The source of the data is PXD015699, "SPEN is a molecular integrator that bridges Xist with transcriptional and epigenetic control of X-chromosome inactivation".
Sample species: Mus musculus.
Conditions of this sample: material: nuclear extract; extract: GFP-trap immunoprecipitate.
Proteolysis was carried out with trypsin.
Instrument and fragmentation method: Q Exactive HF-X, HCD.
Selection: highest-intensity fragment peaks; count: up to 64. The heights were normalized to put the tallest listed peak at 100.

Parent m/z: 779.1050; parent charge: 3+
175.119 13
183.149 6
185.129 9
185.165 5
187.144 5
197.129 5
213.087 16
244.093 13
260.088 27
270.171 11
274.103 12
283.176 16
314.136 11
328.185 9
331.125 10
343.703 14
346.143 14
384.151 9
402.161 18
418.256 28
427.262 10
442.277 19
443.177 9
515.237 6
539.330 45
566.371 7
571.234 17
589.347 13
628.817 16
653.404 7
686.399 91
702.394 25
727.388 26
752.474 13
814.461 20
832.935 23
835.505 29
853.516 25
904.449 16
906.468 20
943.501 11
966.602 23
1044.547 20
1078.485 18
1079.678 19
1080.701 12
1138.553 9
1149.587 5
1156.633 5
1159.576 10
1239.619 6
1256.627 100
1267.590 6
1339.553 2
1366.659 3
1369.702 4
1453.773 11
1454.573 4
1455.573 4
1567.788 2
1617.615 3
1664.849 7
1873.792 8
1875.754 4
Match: GALKPVSVTLLPDTEQPPFLGR [98%]
Modifications: none
Molecular formula: C107H175N27O31
Theoretical neutral mass: 2334.2947 Da
Precursor error: -0.7 ppm
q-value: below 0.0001
Protein match: DNA-3-methyladenine glycosylase (Mpg, Q04841)
Protein positions: 13-34
Fragment assignments:
175.119 13 y1
183.149 6 unassigned
185.129 9 int(AL)
185.165 5 unassigned
187.144 5 unassigned
197.129 5 int(PV)
213.087 16 int(PD)
244.093 13 unassigned
260.088 27 unassigned
270.171 11 unassigned
274.103 12 unassigned
283.176 16 unassigned
314.136 11 int(PDT)
328.185 9 unassigned
331.125 10 unassigned
343.703 14 y6²⁺
346.143 14 unassigned
384.151 9 unassigned
402.161 18 unassigned
418.256 28 b9-H2O²⁺
427.262 10 b9²⁺
442.277 19 unassigned
443.177 9 int(PDTE)
515.237 6 unassigned
539.330 45 unassigned
566.371 7 b6
571.234 17 int(PDTEQ)
589.347 13 y5
628.817 16 y11²⁺
653.404 7 b7
686.399 91 y6
702.394 25 unassigned
727.388 26 unassigned
752.474 13 b8
814.461 20 y7
832.935 23 unassigned
835.505 29 b9-H2O
853.516 25 b9
904.449 16 unassigned
906.468 20 unassigned
943.501 11 y8
966.602 23 b10
1044.547 20 y9
1078.485 18 unassigned
1079.678 19 b11
1080.701 12 unassigned
1138.553 9 unassigned
1149.587 5 unassigned
1156.633 5 unassigned
1159.576 10 y10
1239.619 6 unassigned
1256.627 100 y11
1267.590 6 unassigned
1339.553 2 unassigned
1366.659 3 unassigned
1369.702 4 y12
1453.773 11 unassigned
1454.573 4 unassigned
1455.573 4 unassigned
1567.788 2 unassigned
1617.615 3 unassigned
1664.849 7 unassigned
1873.792 8 unassigned
1875.754 4 unassigned